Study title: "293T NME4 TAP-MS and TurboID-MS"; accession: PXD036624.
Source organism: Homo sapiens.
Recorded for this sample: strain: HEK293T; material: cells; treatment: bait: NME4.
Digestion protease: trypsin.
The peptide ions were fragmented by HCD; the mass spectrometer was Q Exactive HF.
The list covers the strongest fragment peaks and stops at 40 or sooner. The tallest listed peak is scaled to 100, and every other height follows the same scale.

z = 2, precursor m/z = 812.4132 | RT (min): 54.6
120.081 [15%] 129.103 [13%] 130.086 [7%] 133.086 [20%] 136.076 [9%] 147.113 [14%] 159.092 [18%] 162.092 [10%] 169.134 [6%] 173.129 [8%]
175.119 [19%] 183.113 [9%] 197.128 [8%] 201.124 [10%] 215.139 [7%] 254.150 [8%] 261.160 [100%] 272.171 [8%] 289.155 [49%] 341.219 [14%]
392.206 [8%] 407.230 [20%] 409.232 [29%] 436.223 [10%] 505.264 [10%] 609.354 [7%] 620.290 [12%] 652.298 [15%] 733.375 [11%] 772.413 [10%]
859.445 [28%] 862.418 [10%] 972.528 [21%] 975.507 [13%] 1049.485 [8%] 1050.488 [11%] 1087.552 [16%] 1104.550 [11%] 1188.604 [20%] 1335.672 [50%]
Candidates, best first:
#1 (+26)-YVFTDISYSIPHR 80%
Measured neutral mass: 1622.812 Da
Annotation: imm. F = 120.08; imm. Y = 136.08; a1 = 162.09; int(IS-CO) = 173.13; y1 = 175.12; int(IS-H2O) = 183.11; int(IS) = 201.12; a2 = 261.16; b2 = 289.16; y3-NH3 = 392.21; y3 = 409.23; b3 = 436.22; y5 = 609.35; b5 = 652.30; y6 = 772.41; y7 = 859.45; y8 = 972.53; y9 = 1087.55; y10 = 1188.60; y11 = 1335.67